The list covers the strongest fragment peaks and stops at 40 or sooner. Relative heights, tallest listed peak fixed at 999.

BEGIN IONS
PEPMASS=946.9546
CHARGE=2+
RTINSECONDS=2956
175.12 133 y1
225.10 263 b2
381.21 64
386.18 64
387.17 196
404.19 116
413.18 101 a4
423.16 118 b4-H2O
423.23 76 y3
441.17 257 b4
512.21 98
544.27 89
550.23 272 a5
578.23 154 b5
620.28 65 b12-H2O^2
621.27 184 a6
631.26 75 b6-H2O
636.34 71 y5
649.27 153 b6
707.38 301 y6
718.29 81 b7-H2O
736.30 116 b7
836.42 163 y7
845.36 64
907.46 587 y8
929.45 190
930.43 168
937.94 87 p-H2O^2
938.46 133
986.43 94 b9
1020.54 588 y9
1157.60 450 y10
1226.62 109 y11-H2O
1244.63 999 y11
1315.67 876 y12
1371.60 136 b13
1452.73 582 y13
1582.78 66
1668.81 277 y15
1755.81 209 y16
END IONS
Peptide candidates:
1. HSSEHASHLAEANVFTR | very strong
Precursor error: +1.1 ppm
Bond coverage: 14 of 16
Protein match: Sperm-associated antigen 6 (g.19714, A0A1B6F7E2)
Observed mass: 1891.895 Da
Residues the ladder does not order: S3-E4, F15-T16

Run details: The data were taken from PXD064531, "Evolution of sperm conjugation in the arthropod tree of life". Experimental condition: organism: Cuerna striata; material: spermatostyles (pooled from several males); extract: SDS-PAGE gel slice, in-gel tryptic digest; fraction: gel slice 2. Enzyme used for proteolysis: trypsin. Instrument of acquisition: Orbitrap Fusion Lumos.